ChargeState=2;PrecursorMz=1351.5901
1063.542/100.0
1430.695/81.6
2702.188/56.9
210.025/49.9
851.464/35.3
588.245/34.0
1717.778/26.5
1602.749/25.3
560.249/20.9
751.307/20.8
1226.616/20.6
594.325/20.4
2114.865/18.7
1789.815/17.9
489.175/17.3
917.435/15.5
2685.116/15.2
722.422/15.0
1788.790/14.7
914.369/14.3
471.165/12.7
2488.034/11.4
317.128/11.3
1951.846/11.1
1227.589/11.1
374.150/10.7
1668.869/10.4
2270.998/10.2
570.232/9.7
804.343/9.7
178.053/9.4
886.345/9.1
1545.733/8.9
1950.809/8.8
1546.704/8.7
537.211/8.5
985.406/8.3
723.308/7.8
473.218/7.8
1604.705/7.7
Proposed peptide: DVGC(+57.02)GVYYADGN(+0.98)GFYPDEKGNYLK, 0.99
Mods: carbamidomethylation on C4 and deamidation on N12
Chemical formula: C121H168N28O41S
Calculated mass: 2701.1642 Da
Mass error: +0.5 ppm
Intensity explained: 74%
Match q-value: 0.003
Neutral mass: 2701.166 Da
Residues whose order the peaks leave open: D1-V2, G3-C4, G13-F14, P16-D17, G20-K24
Labelled peaks:
1063.542/100.0 = y9+
1430.695/81.6 = y12+
2702.188/56.9 = p+
210.025/49.9 = ?
851.464/35.3 = y7+
588.245/34.0 = b6+
1717.778/26.5 = y15+
1602.749/25.3 = y14+
560.249/20.9 = a6+
751.307/20.8 = b7+
1226.616/20.6 = y10+
594.325/20.4 = y5+
2114.865/18.7 = ?
1789.815/17.9 = ?
489.175/17.3 = b5+
917.435/15.5 = ?
2685.116/15.2 = ?
722.422/15.0 = y6+
1788.790/14.7 = y16+
914.369/14.3 = b8+
471.165/12.7 = b5-H2O+
2488.034/11.4 = y22+
317.128/11.3 = int VGC(+57.02)
1951.846/11.1 = y17+
1227.589/11.1 = ?
374.150/10.7 = int VGC(+57.02)G
1668.869/10.4 = ?
2270.998/10.2 = y20+
570.232/9.7 = b6-H2O+
804.343/9.7 = ?
178.053/9.4 = ?
886.345/9.1 = ?
1545.733/8.9 = y13+
1950.809/8.8 = ?
1546.704/8.7 = ?
537.211/8.5 = ?
985.406/8.3 = b9+
723.308/7.8 = a7+
473.218/7.8 = ?
1604.705/7.7 = ?

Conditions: The biological source of the sample is Acanthamoeba castellanii str. Neff. Sample conditions: strain: Neff; material: purified mature cyst walls. Proteins were cut into peptides with trypsin.